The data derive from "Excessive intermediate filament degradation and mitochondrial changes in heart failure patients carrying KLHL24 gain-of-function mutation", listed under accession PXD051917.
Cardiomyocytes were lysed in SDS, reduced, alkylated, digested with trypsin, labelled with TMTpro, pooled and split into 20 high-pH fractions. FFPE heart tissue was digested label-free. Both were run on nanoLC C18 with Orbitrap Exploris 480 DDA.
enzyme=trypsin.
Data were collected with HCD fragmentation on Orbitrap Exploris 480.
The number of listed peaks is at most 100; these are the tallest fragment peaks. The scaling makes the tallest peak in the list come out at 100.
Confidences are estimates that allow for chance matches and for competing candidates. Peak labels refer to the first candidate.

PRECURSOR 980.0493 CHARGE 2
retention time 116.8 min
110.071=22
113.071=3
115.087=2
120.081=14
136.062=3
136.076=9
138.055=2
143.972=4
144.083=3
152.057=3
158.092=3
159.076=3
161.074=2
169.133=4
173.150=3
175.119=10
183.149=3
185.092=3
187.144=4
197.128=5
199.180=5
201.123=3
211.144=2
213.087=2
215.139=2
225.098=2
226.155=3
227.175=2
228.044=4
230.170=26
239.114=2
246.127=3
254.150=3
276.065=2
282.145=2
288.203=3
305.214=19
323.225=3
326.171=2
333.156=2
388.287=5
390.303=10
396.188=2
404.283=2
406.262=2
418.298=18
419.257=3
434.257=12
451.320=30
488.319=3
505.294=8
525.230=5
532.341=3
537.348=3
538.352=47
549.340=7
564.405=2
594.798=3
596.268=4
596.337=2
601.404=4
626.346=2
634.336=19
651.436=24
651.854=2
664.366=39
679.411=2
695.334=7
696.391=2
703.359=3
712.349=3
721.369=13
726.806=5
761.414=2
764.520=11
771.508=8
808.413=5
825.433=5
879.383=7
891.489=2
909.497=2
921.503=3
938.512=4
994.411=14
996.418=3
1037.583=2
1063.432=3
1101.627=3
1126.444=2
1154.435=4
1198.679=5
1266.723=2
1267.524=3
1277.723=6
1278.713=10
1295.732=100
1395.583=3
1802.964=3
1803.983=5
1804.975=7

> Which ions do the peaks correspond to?
175.119 -> y1 +R, 288.203 -> y2 +I, 488.319 -> y4 +LS, 601.404 -> y5 +L, 771.508 -> y7 +AV, 1101.627 -> y10 +SNE, 1198.679 -> y11 +P, 1295.732 -> y12 +P, 418.298 -> b1 +(tmtpro)-L, 549.340 -> b2 +M, 664.366 -> b3 +D, 761.414 -> b4 +P, 158.092 -> y1-NH3, 1277.723 -> y12-H2O, 1278.713 -> y12-NH3, 390.303 -> a1, 282.145 -> int(PPS), 396.188 -> int(PPSN), 525.230 -> int(PPSNE), 596.268 -> int(PPSNEA), 305.214 -> whole tag

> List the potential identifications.
(tmtpro)-LMDPPSNEAVLLSIR
Reliability: secure, 99%
Likely interfering peptide: (tmtpro)-EYDLIVHQLATYPDVNNSIK(tmtpro) [z=3] - 451.320 -> y1, 564.405 -> y2, 651.436 -> y3, 712.349 -> b3, 825.433 -> b4, 938.512 -> b5, 1037.583 -> b6